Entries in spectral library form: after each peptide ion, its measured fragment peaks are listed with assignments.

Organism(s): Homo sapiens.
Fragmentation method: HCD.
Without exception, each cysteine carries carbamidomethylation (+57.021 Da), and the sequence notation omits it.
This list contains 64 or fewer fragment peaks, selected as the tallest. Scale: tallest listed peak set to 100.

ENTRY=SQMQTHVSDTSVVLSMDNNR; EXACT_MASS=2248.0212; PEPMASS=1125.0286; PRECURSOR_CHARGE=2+
105.07|4 110.07|6 [Imm-H]
175.12|12 [y1] 209.14|5 [internal-HV-28]
216.10|37 [b2] 237.14|6 [internal-HV]
239.11|6 [internal-TH] 260.11|6 [internal-QM]
289.16|4 [y2] 338.18|5 [internal-THV]
347.14|13 [b3] 361.16|6 [internal-MQT]
364.17|5 403.21|39 [y3]
475.20|5 [b4] 518.24|10 [y4]
558.24|6 576.25|13 [b5]
649.28|11 [y5] 667.30|5
685.31|20 [a6] 695.30|18 [b6-18]
713.31|43 [b6] 736.31|38 [y6]
784.38|17 [a7] 794.36|5 [b7-18]
795.35|4 [b7-17] 812.38|61 [b7]
821.91|4 837.40|19 [y15(2+)]
849.39|35 [y7] 887.93|12 [y16(2+)]
899.41|10 [b8] 942.95|4 [y17-18(2+)]
943.45|8 [y17-17(2+)] 948.46|29 [y8]
951.96|6 [y17(2+)] 1014.44|18 [b9]
1017.48|16 [y18(2+)] 1047.53|9 [y9]
1084.51|5 1093.03|6
1098.49|4 1106.62|4
1107.51|7 1115.49|6 [b10]
1116.02|24 [parent-18(2+)] 1116.52|48 [parent-17(2+)]
1134.56|15 [y10] 1143.63|5
1202.52|4 [b11] 1235.61|30 [y11]
1283.58|9 [b12-18] 1301.58|9 [b12]
1350.64|14 [y12] 1400.66|15 [b13]
1419.66|4 [y13-18] 1420.66|4 [y13-18 M+1]
1437.67|100 [y13] 1513.74|10 [b14]
1536.74|41 [y14] 1673.80|26 [y15]
1774.85|13 [y16] 1846.84|4 [b17]
How sure: 0.99

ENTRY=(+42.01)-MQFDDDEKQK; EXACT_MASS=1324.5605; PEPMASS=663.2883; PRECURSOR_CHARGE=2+
120.08|4 [Imm-F] 129.10|70 [y1-18]
130.09|10 [y1-17] 146.06|41 [a1]
147.11|22 [y1] 174.06|73 [b1]
175.12|8 191.09|7
197.17|3 200.14|7
231.11|7 239.15|3
240.13|8 242.19|20
248.14|6 257.16|12 [y2-18]
258.14|22 [y2-17] 274.12|3 [a2]
275.17|25 [y2] 302.12|100 [b2]
304.17|7 374.13|3
389.25|8 391.16|14 [internal-QFD]
403.27|27 [y3] 433.21|6
449.19|13 [b3] 493.16|7 [internal-FDDD]
506.19|7 [internal-QFDD] 512.73|3 [y8(2+)]
514.30|3 [y4-18] 530.30|3
532.31|31 [y4] 567.76|12 [y9-18(2+)]
568.25|18 [y9-17(2+)] 576.76|7 [y9(2+)]
603.21|7 604.19|7
621.22|8 622.20|9
640.27|3 647.34|25 [y5]
659.34|4 705.33|10
742.38|3 750.27|8
762.36|36 [y6] 804.41|7
806.38|8 859.38|8 [y7-18]
860.36|11 [y7-17] 877.39|66 [y7]
879.37|4 933.45|7
935.42|9 970.41|3
1006.44|10 1018.50|17
1024.46|86 [y8] 1082.50|34
1117.46|3 1135.50|16 [y9-17]
1152.52|4 [y9] 1162.47|3
How sure: 0.99

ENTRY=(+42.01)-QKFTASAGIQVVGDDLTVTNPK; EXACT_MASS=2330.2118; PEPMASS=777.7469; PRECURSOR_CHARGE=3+
101.07|15 [Imm-Q] 102.06|11
107.09|11 120.08|42 [Imm-F]
129.06|17 129.10|21 [y1-18]
135.08|38 136.08|34
147.07|8 147.11|12 [y1]
159.09|13 165.08|19
171.15|10 173.13|9 [internal-TV-28]
176.11|11 187.14|12 [internal-LT-28]
201.12|17 [internal-TV] 215.14|14 [internal-LT]
221.13|21 [y4-18(2+)] 229.12|11 [internal-DL]
231.11|14 [internal-FT-18] 244.17|43 [y2]
249.12|20 [internal-FT] 288.08|10 [internal-GDD]
302.15|9 341.18|10 [y3-17]
358.21|26 [y3] 387.15|9 [internal-VGDD]
388.70|15 [b7(2+)] 425.21|8
438.24|13 459.26|36 [y4]
517.24|9 535.25|20
558.33|28 [y5] 561.29|9
612.32|9 620.34|10
630.33|17 648.34|20
659.37|63 [y6] 685.26|20
708.36|16 758.39|14 [b7-18]
772.46|19 [y7] 848.32|22
857.46|14 [y17(2+)] 864.45|16
875.46|27 887.49|16 [y8]
947.38|17 965.50|8
1002.51|19 [y9] 1033.57|14
1034.56|13 1040.46|15
1041.48|11 1044.53|9 [b20(2+)]
1052.53|16 1059.54|100 [y10]
1158.60|38 [y11] 1181.57|13
1257.67|15 [y12] 1280.65|9
How sure: 0.98

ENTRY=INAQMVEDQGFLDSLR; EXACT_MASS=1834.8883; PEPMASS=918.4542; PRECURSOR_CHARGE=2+
126.55|13 136.08|16
137.81|11 147.11|12
151.01|12 175.12|19 [y1]
204.67|14 208.11|20
215.83|15 228.13|25 [b2]
250.67|16 294.95|32
299.17|31 [b3] 326.68|16
375.23|82 [y3] 445.18|21
490.26|44 [y4] 517.49|22
544.26|23 756.15|25
807.44|35 [y7] 808.43|25
936.50|25 1050.52|100 [y9]
1069.95|28 1179.56|81 [y10]
1278.64|67 [y11] 1305.52|26
1468.51|25 1727.59|29
How sure: 0.99